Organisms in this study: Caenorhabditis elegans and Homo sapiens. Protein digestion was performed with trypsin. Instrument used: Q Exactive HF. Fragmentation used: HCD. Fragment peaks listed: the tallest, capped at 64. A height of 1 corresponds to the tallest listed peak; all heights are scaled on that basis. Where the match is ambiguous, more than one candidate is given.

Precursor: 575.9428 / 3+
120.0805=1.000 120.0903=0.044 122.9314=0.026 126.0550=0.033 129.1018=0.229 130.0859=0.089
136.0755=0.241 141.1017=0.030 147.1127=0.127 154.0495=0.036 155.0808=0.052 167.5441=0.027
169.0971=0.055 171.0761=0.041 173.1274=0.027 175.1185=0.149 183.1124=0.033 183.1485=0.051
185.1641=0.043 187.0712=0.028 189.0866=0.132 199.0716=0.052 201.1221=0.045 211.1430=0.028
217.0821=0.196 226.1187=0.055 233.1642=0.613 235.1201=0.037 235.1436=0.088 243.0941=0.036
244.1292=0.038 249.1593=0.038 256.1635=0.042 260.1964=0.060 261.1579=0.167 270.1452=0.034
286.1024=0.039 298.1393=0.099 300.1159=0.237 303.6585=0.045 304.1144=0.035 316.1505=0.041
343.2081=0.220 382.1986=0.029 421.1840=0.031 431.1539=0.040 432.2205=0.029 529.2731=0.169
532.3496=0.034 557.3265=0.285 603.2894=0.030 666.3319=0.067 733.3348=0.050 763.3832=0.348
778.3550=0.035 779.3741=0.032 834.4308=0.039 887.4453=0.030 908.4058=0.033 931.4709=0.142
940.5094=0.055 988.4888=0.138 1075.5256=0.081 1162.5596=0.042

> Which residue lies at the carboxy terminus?
R, that is, arginine.

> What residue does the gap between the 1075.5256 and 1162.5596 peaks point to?
Delta = 87.0340; match: serine (S) (residue mass 87.0320).

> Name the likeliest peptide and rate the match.
FLSESSSGPAPHGEPAR
Reliability: 0.99

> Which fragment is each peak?
| m/z | ion |
|---|---|
| 175.12 | y1 +R |
| 343.21 | y3 +PA |
| 529.27 | y5 +GE |
| 666.33 | y6 +H |
| 763.38 | y7 +P |
| 382.20 | y7++ |
| 931.47 | y9 +PA |
| 988.49 | y10 +G |
| 1075.53 | y11 +S |
| 1162.56 | y12 +S |
| 733.33 | y15++ +SES |
| 261.16 | b2 +FL |
| 233.16 | a2 |
| 141.10 | int(PA-CO) |
| 155.08 | int(GP) |
| 169.10 | int(PA) |
| 173.13 | int(LS-CO) |
| 183.11 | int(LS-H2O) |
| 187.07 | int(GE) |
| 189.09 | int(SE-CO) |
| 199.07 | int(SE-H2O) |
| 201.12 | int(LS) |
| 217.08 | int(SE) |
| 226.12 | int(GPA) |
| 235.12 | int(PH) |
| 286.10 | int(SES-H2O) |
| 298.14 | int(EPA) |
| 304.11 | int(SES) |
| 421.18 | int(PHGE) |
| 120.08 | imm. F |